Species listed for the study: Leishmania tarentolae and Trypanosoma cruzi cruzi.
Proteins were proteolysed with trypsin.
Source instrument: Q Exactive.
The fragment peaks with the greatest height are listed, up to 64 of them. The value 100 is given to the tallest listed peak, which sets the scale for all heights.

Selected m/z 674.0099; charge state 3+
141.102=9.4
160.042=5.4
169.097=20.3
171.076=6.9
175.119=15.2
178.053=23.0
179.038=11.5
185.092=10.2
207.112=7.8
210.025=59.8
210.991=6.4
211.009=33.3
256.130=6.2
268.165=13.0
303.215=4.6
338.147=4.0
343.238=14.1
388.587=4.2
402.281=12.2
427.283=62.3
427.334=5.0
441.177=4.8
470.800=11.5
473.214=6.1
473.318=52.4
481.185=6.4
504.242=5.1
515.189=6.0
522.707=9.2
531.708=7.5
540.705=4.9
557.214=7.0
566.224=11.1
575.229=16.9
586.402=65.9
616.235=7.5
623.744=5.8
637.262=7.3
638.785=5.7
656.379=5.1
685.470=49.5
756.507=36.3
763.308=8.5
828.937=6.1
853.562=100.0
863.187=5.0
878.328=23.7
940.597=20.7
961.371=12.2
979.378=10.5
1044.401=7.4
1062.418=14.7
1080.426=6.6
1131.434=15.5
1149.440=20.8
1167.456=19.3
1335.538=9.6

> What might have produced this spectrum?
1. YAEHDFDTTSPAVLAVKR (prob. 99%)

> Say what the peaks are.
y1+ = 175.119, y2+ = 303.215, y3+ = 402.281, y4+ = 473.318, y5+ = 586.402, y6+ = 685.470, y6++ = 343.238, y7+ = 756.507, y8+ = 853.562, y8++ = 427.283, y9+ = 940.597, y9++ = 470.800, y15++ = 828.937, b5+ = 616.235, b6+ = 763.308, b7+ = 878.328, b8+ = 979.378, b9+ = 1080.426, b10+ = 1167.456, b12+ = 1335.538, b8-H2O+ = 961.371, b8-H2O++ = 481.185, b9-H2O+ = 1062.418, b9-H2O++ = 531.708, b10-H2O+ = 1149.440, b10-H2O++ = 575.229, a2+ = 207.112, int. PA-CO = 141.102, int. PA = 169.097, int. SP = 185.092, int. SPA = 256.130, int. PAV = 268.165, int. AEH = 338.147, int. HDFD = 515.189

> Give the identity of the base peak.
Assignment for m/z 853.562: y8+, i.e. the last 8 residues (PAVLAVKR), charge 1+.

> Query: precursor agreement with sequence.
Error +0.8 ppm vs. calculated m/z 674.0093.